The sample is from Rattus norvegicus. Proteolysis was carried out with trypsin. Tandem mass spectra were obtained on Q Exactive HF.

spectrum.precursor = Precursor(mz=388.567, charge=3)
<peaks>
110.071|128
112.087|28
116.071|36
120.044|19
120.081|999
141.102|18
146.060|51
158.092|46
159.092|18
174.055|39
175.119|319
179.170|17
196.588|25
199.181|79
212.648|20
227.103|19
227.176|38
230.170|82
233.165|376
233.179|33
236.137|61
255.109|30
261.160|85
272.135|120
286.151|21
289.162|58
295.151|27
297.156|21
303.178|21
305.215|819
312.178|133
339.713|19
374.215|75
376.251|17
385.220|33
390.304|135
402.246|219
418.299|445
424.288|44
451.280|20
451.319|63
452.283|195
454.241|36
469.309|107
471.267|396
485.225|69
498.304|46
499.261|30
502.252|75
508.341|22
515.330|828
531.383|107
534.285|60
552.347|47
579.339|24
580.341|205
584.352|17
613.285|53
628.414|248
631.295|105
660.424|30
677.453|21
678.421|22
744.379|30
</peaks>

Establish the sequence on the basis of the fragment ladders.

The precursor at m/z 388.567 with charge 3+ has a neutral mass of 1162.679 Da.

y ions in order from the C-terminus, measured from water plus a proton (19.018):
y1 175.119: +156.101 = R
y2 303.178: +128.059 = Q
y3 374.215: +71.037 = A
y4 471.267: +97.052 = P
y5 584.352: +113.085 = L/I
End of the y ladder to MH+: 579.33 = a gap (could be F + Q, after taking off the terminal +304.21, in either order)

The b ions, taken from the N-terminus, build up from a proton (1.007):
b1 452.283: +451.276 = F with the terminal +304.21
b2 580.341: +128.058 = Q

Peptide matched to the spectrum: [TMTpro]-FQIPAQR, computed mass 1162.678 Da. The mass differences alone cannot distinguish L from I.

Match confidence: 99%
Identified fragments: 175.12 y1 | 303.18 y2 | 374.22 y3 | 471.27 y4 | 236.14 y4++ | 584.35 y5 | 452.28 b1 | 580.34 b2 | 158.09 y1-NH3 | 286.15 y2-NH3 | 454.24 y4-NH3 | 424.29 a1 | 552.35 a2 | 297.16 internal PAQ | 112.09 imm. R-NH3 | 120.08 imm. F | 305.22 whole tag